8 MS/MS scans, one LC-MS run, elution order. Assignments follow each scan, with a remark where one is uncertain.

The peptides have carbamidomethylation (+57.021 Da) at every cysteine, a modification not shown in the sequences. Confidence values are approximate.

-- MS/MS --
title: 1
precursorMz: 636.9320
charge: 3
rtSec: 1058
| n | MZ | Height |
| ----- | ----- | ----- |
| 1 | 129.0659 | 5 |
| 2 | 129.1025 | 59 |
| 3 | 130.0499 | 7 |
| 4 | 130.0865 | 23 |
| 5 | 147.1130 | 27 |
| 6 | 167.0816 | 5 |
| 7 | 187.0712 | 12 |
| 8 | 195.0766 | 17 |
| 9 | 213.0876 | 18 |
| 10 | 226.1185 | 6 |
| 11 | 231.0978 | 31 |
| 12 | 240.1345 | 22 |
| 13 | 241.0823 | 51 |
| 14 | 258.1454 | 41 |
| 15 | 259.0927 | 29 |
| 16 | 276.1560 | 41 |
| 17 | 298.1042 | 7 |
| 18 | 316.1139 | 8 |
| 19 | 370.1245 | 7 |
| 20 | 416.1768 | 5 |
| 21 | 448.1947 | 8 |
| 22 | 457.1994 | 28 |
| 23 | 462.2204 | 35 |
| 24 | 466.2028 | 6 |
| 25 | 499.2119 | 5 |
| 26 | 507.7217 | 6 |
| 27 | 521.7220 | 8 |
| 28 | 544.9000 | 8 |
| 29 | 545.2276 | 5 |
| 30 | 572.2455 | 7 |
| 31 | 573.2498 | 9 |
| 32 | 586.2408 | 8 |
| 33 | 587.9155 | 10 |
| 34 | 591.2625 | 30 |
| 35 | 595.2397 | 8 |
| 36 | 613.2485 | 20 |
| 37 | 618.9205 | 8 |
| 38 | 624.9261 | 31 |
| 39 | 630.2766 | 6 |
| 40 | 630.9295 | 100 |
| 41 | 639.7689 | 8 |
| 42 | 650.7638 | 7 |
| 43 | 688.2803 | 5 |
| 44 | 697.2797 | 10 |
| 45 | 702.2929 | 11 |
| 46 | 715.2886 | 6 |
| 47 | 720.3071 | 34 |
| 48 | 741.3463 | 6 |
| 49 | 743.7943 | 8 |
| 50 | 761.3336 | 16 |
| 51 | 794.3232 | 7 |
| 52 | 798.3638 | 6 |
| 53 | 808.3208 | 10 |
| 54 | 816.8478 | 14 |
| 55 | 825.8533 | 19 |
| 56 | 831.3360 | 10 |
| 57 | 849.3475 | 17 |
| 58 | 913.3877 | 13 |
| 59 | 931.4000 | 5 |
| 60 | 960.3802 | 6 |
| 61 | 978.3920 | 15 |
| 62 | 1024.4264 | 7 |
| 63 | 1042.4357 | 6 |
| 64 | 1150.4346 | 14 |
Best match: EEEKDKGDEEEEGEEK
Reliability: 0.99
Modified residues: none | Elemental formula: C75H117N19O39 | Precursor mass error: -0.8 ppm | Precursor neutral mass: 1907.774 Da | Residues the ladder does not order: G7-D8, G13-E14
Labelled peaks:
- 129.10: y1-H2O
- 130.09: y1-NH3
- 147.11: y1
- 187.07: internal EG
- 231.10: a2
- 241.08: b2-H2O
- 258.15: y2-H2O
- 259.09: b2
- 276.16: y2
- 298.10: internal EEG-H2O
- 316.11: internal EEG
- 370.12: b3-H2O
- 416.18: y7-H2O^2
- 457.20: b8-H2O^2
- 462.22: y4
- 466.20: b8^2
- 521.72: b9-H2O^2
- 573.25: y5-H2O
- 586.24: b10-H2O^2
- 591.26: y5
- 613.25: b5-H2O
- 630.93: parent-H2O^3
- 639.77: y11^2
- 650.76: b11-H2O^2
- 688.28: y12-H2O^2
- 697.28: y12^2
- 702.29: y6-H2O
- 715.29: b12-H2O^2
- 720.31: y6
- 741.35: b6-H2O
- 743.79: b13-H2O^2
- 761.33: y13^2
- 798.36: b7-H2O
- 808.32: b14-H2O^2
- 816.85: y14-H2O^2
- 825.85: y14^2
- 831.34: y7-H2O
- 849.35: y7
- 913.39: b8-H2O
- 931.40: b8
- 960.38: y8-H2O
- 978.39: y8
- 1042.44: b9-H2O
- 1150.43: y10

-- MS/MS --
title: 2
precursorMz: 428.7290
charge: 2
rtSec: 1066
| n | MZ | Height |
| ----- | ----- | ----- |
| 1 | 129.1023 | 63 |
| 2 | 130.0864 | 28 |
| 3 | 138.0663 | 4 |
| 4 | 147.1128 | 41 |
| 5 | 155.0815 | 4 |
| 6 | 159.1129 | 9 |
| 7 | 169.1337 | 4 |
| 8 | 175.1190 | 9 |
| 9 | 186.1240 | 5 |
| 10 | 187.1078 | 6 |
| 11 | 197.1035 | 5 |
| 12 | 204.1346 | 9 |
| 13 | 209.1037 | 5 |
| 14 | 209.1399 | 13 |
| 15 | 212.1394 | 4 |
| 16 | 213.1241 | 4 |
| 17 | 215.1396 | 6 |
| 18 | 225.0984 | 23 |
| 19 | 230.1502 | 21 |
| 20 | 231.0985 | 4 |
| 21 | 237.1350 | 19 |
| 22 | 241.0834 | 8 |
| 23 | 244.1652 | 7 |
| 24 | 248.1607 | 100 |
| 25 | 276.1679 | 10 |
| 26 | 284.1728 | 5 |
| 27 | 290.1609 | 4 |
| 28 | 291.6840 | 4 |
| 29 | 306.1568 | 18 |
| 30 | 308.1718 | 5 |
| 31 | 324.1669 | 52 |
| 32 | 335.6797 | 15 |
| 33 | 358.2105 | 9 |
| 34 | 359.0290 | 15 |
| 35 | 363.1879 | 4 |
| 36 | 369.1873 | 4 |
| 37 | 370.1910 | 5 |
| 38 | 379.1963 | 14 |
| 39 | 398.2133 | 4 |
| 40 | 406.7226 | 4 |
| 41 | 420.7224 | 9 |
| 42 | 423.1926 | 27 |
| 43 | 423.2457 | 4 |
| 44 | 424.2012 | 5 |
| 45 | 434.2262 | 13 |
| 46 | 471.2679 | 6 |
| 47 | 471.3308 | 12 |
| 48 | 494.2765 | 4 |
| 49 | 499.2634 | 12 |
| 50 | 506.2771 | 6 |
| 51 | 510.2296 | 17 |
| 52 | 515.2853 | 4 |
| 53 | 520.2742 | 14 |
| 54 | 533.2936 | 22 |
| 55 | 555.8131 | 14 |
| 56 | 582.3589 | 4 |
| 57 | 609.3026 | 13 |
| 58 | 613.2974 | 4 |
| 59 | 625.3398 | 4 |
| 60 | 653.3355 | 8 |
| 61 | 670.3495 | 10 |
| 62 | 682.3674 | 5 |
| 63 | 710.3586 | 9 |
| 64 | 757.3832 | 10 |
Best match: VSHVADTK
Reliability: 0.99
Modified residues: none | Elemental formula: C36H61N11O13 | Precursor mass error: -1.8 ppm | Precursor neutral mass: 855.443 Da | Residues the ladder does not order: none
Labelled peaks:
- 129.10: y1-H2O
- 130.09: y1-NH3
- 147.11: y1
- 159.11: a2
- 187.11: b2
- 197.10: internal SH-CO
- 209.10: y4-NH3^2
- 209.14: internal HV-CO
- 225.10: internal SH
- 230.15: y2-H2O
- 237.14: internal HV
- 248.16: y2
- 306.16: b3-H2O
- 308.17: internal HVA
- 324.17: b3
- 335.68: y6^2
- 363.19: y3
- 370.19: y7-H2O^2
- 379.20: y7^2
- 434.23: y4
- 494.28: b5
- 515.29: y5-H2O
- 533.29: y5
- 609.30: b6
- 670.35: y6
- 757.38: y7

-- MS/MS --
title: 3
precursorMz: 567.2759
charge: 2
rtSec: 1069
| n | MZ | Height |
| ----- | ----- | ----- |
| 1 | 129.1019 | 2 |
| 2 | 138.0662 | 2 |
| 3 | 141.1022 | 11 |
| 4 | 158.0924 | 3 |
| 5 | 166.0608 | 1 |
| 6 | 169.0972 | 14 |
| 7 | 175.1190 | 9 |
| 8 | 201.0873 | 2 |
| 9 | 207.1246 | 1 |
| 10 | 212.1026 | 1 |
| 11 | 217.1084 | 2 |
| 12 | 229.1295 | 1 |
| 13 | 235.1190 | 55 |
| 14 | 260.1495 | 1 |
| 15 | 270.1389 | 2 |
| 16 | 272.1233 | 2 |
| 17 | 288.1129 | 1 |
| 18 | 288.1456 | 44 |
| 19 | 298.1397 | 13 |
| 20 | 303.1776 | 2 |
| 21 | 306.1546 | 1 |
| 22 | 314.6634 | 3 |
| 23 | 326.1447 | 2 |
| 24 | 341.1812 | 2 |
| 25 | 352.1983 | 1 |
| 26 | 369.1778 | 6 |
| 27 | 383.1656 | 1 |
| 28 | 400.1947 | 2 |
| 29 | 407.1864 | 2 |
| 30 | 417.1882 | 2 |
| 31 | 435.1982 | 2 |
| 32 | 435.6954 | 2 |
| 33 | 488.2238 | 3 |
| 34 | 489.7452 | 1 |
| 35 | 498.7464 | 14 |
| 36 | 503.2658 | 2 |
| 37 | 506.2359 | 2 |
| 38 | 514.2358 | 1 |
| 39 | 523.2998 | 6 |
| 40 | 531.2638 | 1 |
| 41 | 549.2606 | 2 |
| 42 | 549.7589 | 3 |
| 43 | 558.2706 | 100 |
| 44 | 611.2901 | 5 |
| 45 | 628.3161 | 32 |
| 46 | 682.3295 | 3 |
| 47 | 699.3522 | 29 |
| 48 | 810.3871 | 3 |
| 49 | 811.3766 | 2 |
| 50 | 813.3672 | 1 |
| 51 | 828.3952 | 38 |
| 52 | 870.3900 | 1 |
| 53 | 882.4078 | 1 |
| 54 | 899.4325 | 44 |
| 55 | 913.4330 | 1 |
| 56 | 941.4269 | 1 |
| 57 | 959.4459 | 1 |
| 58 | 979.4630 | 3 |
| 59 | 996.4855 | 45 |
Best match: HPAEAPNNGAR
Reliability: 0.99
Modified residues: none | Elemental formula: C46H72N18O16 | Precursor mass error: -0.1 ppm | Precursor neutral mass: 1132.537 Da | Residues the ladder does not order: G9-A10
Labelled peaks:
- 141.10: internal PA-CO
- 158.09: y1-NH3
- 169.10: internal PA
- 175.12: y1
- 201.09: internal AE
- 207.12: a2
- 212.10: internal PN
- 217.11: b2-H2O
- 229.13: y2-NH3
- 235.12: b2
- 272.12: internal AEA
- 288.15: b3-H2O
- 298.14: internal PAE
- 303.18: y3
- 306.15: b3
- 314.66: y6^2
- 326.14: internal PNN
- 369.18: internal PAEA
- 383.17: internal PNNG
- 400.19: y4-NH3
- 407.19: b8-H2O^2
- 417.19: b4-H2O
- 435.20: b4
- 435.70: b9-H2O^2
- 488.22: b5-H2O
- 489.75: y10-H2O^2
- 498.75: y10^2
- 506.24: b5
- 514.24: y5-NH3
- 531.26: y5
- 558.27: parent-H2O^2
- 611.29: y6-NH3
- 628.32: y6
- 682.33: y7-NH3
- 699.35: y7
- 810.39: y8-H2O
- 811.38: y8-NH3
- 813.37: b8-H2O
- 828.40: y8
- 870.39: b9-H2O
- 882.41: y9-NH3
- 899.43: y9
- 941.43: b10-H2O
- 979.46: y10-NH3
- 996.49: y10

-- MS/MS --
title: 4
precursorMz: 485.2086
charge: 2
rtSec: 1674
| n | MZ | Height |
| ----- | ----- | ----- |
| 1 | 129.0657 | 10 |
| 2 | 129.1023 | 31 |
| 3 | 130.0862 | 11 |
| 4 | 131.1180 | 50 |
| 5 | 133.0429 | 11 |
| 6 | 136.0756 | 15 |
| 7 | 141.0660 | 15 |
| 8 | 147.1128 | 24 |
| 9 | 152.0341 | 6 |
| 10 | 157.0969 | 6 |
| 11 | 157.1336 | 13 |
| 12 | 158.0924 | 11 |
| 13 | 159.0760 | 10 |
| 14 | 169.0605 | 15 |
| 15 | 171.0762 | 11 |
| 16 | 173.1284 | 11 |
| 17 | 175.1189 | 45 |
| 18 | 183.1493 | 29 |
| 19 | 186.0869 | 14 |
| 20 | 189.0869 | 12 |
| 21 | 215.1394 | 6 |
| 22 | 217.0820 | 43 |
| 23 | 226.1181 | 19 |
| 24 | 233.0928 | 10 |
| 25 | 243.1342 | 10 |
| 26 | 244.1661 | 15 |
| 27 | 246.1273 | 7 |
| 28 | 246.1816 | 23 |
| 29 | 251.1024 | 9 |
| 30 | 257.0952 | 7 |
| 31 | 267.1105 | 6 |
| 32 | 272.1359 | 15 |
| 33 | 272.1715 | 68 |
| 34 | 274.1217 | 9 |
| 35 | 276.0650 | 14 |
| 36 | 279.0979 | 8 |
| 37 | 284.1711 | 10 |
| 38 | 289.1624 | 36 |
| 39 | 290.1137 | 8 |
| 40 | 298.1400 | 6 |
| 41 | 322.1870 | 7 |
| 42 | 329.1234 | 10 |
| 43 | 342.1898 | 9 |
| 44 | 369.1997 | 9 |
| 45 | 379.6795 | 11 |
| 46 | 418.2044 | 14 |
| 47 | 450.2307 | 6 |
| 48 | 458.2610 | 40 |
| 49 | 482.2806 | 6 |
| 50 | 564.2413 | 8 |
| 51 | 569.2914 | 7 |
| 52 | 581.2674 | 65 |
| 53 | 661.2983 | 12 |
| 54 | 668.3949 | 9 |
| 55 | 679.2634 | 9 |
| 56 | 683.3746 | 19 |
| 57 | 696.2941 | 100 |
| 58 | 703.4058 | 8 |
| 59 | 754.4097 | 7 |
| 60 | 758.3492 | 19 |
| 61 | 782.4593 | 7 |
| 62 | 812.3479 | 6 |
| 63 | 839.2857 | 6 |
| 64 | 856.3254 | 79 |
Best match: LCDYENR
Reliability: 0.99
Modified residues: only the fixed ones | Elemental formula: C39H60N12O15S | Precursor mass error: +0.5 ppm | Precursor neutral mass: 968.403 Da | Residues the ladder does not order: none
Labelled peaks:
- 133.04: Imm-C(cam)
- 136.08: Imm-Y
- 158.09: y1-NH3
- 175.12: y1
- 246.13: a2
- 272.14: y2-NH3
- 274.12: b2
- 289.16: y2
- 418.20: y3
- 564.24: y4-NH3
- 581.27: y4
- 679.26: y5-NH3
- 696.29: y5
- 856.33: y6

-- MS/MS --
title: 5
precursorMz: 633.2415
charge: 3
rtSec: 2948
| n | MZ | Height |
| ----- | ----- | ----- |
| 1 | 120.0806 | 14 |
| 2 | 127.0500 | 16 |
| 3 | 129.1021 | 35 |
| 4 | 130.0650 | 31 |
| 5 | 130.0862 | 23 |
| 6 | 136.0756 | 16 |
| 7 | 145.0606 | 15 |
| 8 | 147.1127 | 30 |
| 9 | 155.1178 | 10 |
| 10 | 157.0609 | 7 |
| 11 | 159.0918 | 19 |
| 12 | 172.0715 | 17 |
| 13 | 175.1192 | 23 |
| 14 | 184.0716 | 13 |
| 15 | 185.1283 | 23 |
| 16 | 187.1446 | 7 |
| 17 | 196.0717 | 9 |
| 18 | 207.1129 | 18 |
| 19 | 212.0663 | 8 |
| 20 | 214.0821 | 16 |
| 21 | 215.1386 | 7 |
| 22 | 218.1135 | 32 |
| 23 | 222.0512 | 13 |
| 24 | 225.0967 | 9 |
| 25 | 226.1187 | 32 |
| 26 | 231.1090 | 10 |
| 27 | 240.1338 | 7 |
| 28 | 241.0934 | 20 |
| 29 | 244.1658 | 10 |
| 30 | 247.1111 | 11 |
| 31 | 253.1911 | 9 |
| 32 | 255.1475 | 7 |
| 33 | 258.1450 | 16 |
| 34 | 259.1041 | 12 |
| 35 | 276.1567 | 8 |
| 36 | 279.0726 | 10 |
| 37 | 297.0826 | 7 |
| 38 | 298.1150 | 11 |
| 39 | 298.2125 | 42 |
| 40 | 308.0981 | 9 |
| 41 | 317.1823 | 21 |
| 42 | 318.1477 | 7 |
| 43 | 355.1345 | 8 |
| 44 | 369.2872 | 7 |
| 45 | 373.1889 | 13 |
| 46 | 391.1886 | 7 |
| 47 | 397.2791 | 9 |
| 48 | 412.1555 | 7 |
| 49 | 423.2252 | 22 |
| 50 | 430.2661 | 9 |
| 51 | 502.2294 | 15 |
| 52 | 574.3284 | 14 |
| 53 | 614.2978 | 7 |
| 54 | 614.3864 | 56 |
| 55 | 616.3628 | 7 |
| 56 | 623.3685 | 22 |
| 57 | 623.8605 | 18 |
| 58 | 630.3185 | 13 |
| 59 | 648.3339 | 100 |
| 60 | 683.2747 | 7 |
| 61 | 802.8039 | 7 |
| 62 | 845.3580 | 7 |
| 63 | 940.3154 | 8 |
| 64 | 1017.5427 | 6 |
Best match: not identified
Precursor neutral mass: 1896.703 Da

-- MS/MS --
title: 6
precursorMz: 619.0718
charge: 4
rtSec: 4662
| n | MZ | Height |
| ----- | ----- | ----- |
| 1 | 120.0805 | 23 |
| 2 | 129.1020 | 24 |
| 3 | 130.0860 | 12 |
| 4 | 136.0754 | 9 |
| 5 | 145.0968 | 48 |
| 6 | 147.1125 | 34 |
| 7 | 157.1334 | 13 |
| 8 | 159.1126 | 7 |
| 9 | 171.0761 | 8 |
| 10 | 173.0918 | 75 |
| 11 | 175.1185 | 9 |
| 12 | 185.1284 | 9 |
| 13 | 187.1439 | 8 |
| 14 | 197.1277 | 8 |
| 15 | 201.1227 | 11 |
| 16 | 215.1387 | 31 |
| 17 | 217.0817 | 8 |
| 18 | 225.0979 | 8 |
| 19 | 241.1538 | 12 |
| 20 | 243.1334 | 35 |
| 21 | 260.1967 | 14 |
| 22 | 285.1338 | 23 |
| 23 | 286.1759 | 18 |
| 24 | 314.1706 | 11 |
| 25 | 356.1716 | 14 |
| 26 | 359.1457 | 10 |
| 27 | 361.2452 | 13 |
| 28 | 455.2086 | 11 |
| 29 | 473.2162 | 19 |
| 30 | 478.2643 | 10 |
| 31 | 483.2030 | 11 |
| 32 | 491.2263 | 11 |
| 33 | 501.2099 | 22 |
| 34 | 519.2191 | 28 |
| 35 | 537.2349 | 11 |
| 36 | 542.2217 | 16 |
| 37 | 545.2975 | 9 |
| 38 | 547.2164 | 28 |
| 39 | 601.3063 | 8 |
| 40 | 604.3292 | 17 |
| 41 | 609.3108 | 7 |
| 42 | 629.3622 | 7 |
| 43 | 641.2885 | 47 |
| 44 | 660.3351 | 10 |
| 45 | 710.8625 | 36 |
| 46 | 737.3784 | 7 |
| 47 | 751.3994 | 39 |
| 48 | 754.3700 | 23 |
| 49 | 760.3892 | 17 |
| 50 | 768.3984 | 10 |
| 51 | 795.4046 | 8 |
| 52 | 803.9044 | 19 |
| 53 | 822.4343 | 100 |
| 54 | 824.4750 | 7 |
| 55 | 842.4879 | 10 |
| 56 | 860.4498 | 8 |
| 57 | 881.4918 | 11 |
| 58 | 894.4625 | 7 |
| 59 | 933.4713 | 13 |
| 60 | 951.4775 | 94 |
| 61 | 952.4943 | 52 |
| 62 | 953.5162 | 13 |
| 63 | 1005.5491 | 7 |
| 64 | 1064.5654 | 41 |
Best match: HSSTEVLLSVTGEQYGRPISGQK
Reliability: 0.99
Modified residues: none | Elemental formula: C106H173N31O37 | Precursor mass error: -1.1 ppm | Precursor neutral mass: 2472.258 Da | Residues the ladder does not order: H1-S2, S3-E5, G12-Q14, G16-R17, P18-Q22
Labelled peaks:
- 129.10: y1-H2O
- 130.09: y1-NH3
- 136.08: Imm-Y
- 147.11: y1
- 225.10: b2
- 542.22: b5
- 629.36: y6
- 641.29: b6
- 660.34: y12^2
- 710.86: y13^2
- 751.40: y14-H2O^2
- 754.37: b7
- 760.39: y14^2
- 795.40: y15-NH3^2
- 803.90: y15^2
- 824.48: y8-H2O
- 842.49: y8
- 860.45: y16^2
- 1005.55: y9

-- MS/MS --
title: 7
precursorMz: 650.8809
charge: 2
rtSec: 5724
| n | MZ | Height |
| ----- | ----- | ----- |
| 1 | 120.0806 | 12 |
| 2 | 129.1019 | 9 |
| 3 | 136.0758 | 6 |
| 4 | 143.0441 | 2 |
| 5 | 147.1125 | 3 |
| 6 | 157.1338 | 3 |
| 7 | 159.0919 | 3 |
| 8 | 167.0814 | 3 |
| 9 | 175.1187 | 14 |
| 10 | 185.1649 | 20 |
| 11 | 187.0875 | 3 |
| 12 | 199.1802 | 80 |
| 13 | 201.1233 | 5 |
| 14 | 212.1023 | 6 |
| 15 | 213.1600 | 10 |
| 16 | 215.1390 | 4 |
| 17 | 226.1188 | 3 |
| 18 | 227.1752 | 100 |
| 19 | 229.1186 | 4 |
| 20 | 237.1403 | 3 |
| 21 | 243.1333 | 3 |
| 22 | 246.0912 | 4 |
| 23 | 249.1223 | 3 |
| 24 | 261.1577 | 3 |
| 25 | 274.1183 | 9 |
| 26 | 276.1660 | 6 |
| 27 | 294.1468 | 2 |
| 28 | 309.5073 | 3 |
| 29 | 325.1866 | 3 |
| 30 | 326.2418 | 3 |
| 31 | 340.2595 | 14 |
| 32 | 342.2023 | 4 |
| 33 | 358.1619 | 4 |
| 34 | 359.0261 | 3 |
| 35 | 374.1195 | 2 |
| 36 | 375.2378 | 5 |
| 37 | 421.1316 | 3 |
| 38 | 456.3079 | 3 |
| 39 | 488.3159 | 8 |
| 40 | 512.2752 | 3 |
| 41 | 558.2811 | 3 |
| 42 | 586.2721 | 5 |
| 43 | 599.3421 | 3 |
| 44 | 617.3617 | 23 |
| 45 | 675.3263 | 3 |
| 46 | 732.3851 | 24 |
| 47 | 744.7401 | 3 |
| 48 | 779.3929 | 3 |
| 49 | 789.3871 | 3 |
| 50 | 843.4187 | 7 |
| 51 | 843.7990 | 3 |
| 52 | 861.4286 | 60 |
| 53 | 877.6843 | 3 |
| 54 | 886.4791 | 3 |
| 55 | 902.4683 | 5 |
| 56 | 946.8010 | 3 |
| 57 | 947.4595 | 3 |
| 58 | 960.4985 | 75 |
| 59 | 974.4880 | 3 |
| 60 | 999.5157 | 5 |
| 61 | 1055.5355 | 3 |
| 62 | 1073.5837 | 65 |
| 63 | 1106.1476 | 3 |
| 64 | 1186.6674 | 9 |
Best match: KVLFELKHMR
Reliability: 0.45
Alternative assignments: none of these [0.55]
Precursor neutral mass: 1299.747 Da
Labelled peaks:
- 120.08: Imm-F
- 175.12: y1
- 488.32: b4
- 599.34: b5-H2O
- 617.36: b5
- 960.50: y7
- 1073.58: y8

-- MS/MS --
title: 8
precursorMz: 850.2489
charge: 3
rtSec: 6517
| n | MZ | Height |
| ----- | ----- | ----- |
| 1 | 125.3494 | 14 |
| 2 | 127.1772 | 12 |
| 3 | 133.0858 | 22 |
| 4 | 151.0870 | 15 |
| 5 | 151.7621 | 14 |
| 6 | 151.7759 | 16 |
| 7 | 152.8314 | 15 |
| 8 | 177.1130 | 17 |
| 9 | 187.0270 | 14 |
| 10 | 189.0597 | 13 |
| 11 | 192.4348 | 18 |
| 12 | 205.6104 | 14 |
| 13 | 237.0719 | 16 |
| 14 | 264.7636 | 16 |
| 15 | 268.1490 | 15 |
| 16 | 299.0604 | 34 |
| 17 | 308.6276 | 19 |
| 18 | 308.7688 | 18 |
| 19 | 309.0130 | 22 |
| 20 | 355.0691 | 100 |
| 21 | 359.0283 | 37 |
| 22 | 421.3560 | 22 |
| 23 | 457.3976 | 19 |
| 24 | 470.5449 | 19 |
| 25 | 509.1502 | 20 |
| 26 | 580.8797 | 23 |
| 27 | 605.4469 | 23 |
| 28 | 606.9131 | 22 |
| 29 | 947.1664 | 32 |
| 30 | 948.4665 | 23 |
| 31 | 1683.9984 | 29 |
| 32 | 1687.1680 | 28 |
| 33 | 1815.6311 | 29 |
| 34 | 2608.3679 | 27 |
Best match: unknown
Precursor neutral mass: 2547.725 Da

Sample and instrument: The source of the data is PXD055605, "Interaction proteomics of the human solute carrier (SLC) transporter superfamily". The sample is from Homo sapiens. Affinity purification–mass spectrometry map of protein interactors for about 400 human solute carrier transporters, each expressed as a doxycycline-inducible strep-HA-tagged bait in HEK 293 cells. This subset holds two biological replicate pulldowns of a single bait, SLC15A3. Sample details: strain: HEK 293 Jump In T-REx; material: cells; genotype: overexpression of strep-HA-tagged SLC15A3; treatment: doxycycline induction; dose: 1 µg/mL doxycycline; time: 24 h induction; medium: high-glucose DMEM with 10% FBS; extract: StrepTactin affinity purification. Peptides were produced with trypsin as the protease. Fragmentation: HCD; instrument: Q Exactive.